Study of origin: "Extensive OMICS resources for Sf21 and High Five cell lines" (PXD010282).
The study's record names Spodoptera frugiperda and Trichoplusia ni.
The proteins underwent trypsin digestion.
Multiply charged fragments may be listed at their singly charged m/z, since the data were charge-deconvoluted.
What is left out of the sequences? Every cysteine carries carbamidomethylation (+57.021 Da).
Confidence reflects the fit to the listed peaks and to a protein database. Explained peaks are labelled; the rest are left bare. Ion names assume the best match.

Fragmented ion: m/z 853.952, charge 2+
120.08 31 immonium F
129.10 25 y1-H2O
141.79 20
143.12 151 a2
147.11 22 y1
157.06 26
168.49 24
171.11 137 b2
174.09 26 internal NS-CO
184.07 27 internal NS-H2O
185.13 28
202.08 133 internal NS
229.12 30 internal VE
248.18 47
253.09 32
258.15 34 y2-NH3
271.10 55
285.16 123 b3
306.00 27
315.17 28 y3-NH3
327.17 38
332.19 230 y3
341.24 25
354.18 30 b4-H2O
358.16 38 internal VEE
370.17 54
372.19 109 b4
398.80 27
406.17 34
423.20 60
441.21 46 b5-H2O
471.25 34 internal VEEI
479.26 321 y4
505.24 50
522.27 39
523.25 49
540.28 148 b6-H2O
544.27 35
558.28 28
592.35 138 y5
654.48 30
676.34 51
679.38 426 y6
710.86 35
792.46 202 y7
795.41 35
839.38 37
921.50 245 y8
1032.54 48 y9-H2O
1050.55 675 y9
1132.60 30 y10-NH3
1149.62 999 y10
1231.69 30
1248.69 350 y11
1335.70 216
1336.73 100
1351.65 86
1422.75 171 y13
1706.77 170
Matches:
* GLNSSVVEEISLFGQK (almost certain, 99%)
Formula: C75H123N19O26 | Intensity explained: 77% | Precursor neutral mass: 1705.889 Da